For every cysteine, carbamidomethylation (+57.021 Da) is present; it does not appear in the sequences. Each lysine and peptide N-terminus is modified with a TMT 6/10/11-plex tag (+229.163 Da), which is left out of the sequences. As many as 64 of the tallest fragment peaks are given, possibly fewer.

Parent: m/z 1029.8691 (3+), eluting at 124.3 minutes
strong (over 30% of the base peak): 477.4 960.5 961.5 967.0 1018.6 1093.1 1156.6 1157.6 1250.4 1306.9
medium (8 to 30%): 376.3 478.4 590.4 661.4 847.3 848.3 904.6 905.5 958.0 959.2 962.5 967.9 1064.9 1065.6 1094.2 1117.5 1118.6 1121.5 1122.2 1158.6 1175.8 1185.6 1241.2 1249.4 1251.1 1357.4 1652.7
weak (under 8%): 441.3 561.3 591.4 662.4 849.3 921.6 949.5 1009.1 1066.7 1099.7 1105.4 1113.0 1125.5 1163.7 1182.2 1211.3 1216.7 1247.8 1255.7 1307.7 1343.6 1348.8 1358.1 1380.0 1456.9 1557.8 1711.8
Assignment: TGDESGALPVPQESIMENVDQAITK
Posterior probability: 90%
Lower-ranked matches: -
Modifications: only the fixed ones
Formula: C126[13C]8H221N31[15N]2O47S
Calculated monoisotopic mass: 3086.5847 Da
Precursor error: +0.2 ppm
Intensity explained: 41%
Bonds covered: 11 of 24
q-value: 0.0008
Protein: AP-4 complex subunit epsilon-1 (AP4E1, Q9UPM8)
Protein positions: 723-747
Taxon: Homo sapiens
What each peak is:
376.3: y1
477.4: y2
590.4: y3
661.4: y4
904.6: y6
1117.5: y8
967.0: y15^2
1064.9: y17^2
1121.5: y18^2
1185.6: y20^2
847.3: b7
960.5: b8
921.6: b16^2
1249.4: b22^2
1099.7: y8-H2O
1156.6: b10 or y19^2
478.4: y2 iso1
591.4: y3 iso1
662.4: y4 iso1
848.3: b7 iso1
961.5: b8 iso1
1118.6: y8 iso1

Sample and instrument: Taxonomy: Homo sapiens. Sample details: fraction: 17. Digestion: trypsin. Mass spectrometer Orbitrap Fusion Lumos, fragmentation CID. Fragment masses are of low resolution, good to about 0.5 m/z.